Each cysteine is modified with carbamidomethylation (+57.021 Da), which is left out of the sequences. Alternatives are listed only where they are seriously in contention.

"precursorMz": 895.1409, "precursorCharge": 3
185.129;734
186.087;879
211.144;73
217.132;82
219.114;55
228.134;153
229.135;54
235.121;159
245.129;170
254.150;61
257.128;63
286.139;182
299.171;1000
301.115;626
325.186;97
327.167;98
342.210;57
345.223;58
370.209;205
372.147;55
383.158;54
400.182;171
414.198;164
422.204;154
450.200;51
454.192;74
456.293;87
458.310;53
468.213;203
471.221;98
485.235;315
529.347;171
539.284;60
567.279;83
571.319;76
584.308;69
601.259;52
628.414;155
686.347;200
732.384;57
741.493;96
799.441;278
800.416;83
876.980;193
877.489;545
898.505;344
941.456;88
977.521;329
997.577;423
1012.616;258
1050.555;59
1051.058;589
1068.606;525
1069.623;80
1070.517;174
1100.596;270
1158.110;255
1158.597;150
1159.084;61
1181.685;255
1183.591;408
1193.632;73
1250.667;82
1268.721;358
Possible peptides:
1. ALNADVFAEPGLSRDDAAELVAIVAR (90%)
Mods: none
Chemical formula: C117H191N33O39
Monoisotopic mass: 2682.3977 Da
Error: +1.2 ppm
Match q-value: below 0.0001
Peaks accounted for: 185.129 is b2; 286.139 is int ADV; 299.171 is b3; 301.115 is int NAD; 345.223 is y3; 370.209 is b4; 400.182 is int NADV; 414.198 is int LNAD; 458.310 is y4; 468.213 is b5-17; 485.235 is b5; 529.347 is y5; 567.279 is b6-17; 584.308 is b6; 628.414 is y6; 741.493 is y7; 876.980 is y17^2+; 1012.616 is y10; 1050.555 is y20^2+
Probable second peptide in the scan: EAALEGVRDELPHSIAVVIDDIAPR (3+, m/z 895.81): 456.293 is y4; 571.319 is y5; 686.347 is y6; 898.505 is y8; 1068.606 is y10; 1070.517 is b10; 1181.685 is y11; 1183.591 is b11; 1268.721 is y12

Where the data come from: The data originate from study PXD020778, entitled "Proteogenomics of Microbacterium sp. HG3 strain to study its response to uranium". Sample origin: Microbacterium sp. Experimental condition: strain: HG3. Proteins were digested with trypsin. The experiment used Q Exactive HF as its mass spectrometer.